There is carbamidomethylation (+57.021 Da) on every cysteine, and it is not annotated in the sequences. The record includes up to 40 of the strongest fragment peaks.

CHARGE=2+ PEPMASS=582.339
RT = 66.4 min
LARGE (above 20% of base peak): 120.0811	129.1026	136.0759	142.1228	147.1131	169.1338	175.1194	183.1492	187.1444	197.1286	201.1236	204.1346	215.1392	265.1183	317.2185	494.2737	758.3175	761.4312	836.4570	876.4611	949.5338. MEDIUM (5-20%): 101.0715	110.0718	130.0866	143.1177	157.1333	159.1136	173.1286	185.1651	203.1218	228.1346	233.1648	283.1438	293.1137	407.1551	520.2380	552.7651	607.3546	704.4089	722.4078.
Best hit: LTLNYEIIGK
Reliability: 0.99
Next best: nothing close
Molecular formula: C54H90N12O16
Calculated mass: 1162.6598 Da
Cleavages seen: 6 of 9
Neutral mass: 1162.663 Da
Marked peaks:
y1-18: 129.1026
y1-17: 130.0866
imm(Y): 136.0759
y1: 147.1131
a2: 187.1444
b2-18: 197.1286
y2: 204.1346
b2: 215.1392
y3: 317.2185
int NYE: 407.1551
int LNYE: 520.2380
y6: 722.4078
y7: 836.4570
y8: 949.5338
Another precursor seems to contribute: FSHSGNQLDGPITAFR (3+), giving y1 175.1194, y4 494.2737, y5 607.3546, y6 704.4089, b7 758.3175, y7 761.4312, y8 876.4611

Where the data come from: Proteins were subjected to digestion with trypsin. Fragmentation mode: HCD.